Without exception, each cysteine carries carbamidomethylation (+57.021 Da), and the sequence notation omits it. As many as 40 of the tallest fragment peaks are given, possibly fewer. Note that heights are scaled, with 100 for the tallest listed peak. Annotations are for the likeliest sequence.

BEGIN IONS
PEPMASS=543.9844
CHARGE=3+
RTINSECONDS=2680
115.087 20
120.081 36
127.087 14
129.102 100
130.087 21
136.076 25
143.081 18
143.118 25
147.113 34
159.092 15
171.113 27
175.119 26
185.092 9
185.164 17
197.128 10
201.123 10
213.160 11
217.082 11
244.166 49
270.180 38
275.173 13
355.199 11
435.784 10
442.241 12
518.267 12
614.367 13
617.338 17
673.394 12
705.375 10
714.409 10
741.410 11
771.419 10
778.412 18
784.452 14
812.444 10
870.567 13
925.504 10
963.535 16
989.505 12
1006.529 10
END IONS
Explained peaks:
m/z 115.087: a2
m/z 129.102: y1-H2O
m/z 130.087: y1-NH3
m/z 143.081: b2
m/z 147.113: y1
m/z 778.412: y7
m/z 989.505: y9-NH3
m/z 1006.529: y9
Sequences that fit:
1. AAVGIVIGK(carb)GGEM(ox)IKK (prob. 25%)
2. (carb)-AAVGIVIGKGGEM(ox)IKK (prob. 5%)

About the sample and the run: The sample was obtained from Dreissena polymorpha. The digesting enzyme was trypsin. MS used: Q Exactive.